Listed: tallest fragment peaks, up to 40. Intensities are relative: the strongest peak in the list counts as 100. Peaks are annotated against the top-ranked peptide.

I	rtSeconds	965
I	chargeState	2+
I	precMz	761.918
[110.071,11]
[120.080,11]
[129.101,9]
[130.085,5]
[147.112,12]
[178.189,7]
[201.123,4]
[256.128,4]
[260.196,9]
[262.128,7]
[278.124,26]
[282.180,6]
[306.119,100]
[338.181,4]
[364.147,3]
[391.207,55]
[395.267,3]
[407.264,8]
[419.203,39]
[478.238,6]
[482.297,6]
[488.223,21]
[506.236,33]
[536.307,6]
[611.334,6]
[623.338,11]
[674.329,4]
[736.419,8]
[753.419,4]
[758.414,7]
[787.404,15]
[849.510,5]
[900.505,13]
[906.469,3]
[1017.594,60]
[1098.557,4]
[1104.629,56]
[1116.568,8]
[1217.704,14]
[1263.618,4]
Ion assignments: 147.112 y1, 260.196 y2, 407.264 y3, 536.307 y4, 623.338 y5, 736.419 y6, 849.510 y7, 1017.594 y9, 1104.629 y10, 1217.704 y11, 306.119 b3, 419.203 b4, 506.236 b5, 674.329 b7, 787.404 b8, 900.505 b9, 1116.568 b11, 1263.618 b12, 129.101 y1-H2O, 130.085 y1-NH3, 488.223 b5-H2O, 1098.557 b11-H2O, 278.124 a3, 391.207 a4, 478.238 a5, 201.123 int. IS, 256.128 int. SPA, 282.180 int. PAL, 338.181 int. HIS, 364.147 int. SEF, 395.267 int. PALL, 482.297 int. PALLS, 611.334 int. PALLSE, 110.071 immonium H, 120.080 immonium F
Interpretation: (-17.03)-QGHISPALLSEFLK - confident, 99%
PTMs: cyclisation to pyroglutamate on the N-terminus
Share of listed intensity explained: 95%
Backbone bonds with an ion: 10 of 13
Stretches of unproven order: Q1-H3, P6-A7

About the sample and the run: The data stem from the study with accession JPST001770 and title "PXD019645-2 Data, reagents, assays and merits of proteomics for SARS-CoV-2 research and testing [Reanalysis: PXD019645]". Proteolysis was carried out with trypsin. The experiment used Orbitrap Fusion Lumos as its mass spectrometer.